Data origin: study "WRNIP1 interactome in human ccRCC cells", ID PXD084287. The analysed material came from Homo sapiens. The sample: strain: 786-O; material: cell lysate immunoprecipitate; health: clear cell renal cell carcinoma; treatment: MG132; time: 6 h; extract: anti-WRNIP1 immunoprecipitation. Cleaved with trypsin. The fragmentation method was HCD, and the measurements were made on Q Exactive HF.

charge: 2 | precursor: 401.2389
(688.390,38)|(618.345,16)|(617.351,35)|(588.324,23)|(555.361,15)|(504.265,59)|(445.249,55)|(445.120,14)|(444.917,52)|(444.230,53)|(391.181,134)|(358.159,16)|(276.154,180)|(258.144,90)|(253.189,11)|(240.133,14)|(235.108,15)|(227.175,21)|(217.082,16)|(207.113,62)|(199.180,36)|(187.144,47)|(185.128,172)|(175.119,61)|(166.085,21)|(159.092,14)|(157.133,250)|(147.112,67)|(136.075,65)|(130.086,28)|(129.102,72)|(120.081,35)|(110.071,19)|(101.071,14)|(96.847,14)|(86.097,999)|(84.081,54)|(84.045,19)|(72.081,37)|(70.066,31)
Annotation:
84.045  immonium E-H2O
84.081  immonium K-NH3
86.097  immonium L/I
129.102  y1-H2O
130.086  y1-NH3
147.112  y1
157.133  a2
185.128  b2
199.180  internal-LL-CO
227.175  internal-LL
258.144  y2-H2O
276.154  y2
358.159  internal-LN(deam)E
391.181  y3
504.265  y4
617.351  y5
688.390  y6
ID: LALLN(deam)EK - 99%
Mods: deamidation on N5
Precursor error: -1.4 ppm
Cleavages seen: 6 of 6
From protein: Nuclear mitotic apparatus protein 1 (NUMA1, Q14980)
Position in protein: 261-267
Species: Homo sapiens
Measured neutral mass: 800.463 Da